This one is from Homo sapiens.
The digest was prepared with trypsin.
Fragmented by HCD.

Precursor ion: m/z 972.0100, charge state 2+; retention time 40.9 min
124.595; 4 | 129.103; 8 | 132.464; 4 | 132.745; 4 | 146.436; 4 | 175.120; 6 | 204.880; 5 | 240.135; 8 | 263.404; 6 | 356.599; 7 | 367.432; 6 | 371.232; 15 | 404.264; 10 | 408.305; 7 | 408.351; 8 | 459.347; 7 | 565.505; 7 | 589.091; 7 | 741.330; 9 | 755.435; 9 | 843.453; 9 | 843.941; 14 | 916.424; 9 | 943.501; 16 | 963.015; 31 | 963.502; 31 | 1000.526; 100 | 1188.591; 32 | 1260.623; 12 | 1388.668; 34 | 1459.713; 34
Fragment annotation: 175.120: y1 +R, 404.264: y3 +TK, 1000.526: y8, 1188.591: y10 +GM, 1388.668: y12 +EA, 1459.713: y13 +A, 843.453: y15++ +LL, 371.232: b3 +EKL, 755.435: b7, 943.501: b9 +GM, 240.135: b2-H2O, 963.015: precursor-H2O++, 963.502: precursor-NH3++
Putative IDs:
- EKLLAEAGMPSPEWTKR	0.90
Elemental formula: C86H139N23O26S
Calculated mass: 1941.9982 Da
Mass error: +3.7 ppm
Explained intensity: 72%
Source protein: Pseudouridylate synthase TRUB1 (TRUB1, Q8WWH5)
Protein positions: 91-107
Residues the ladder does not order: E1-K2, E6-A7, G8-M9, P10-W14, T15-K16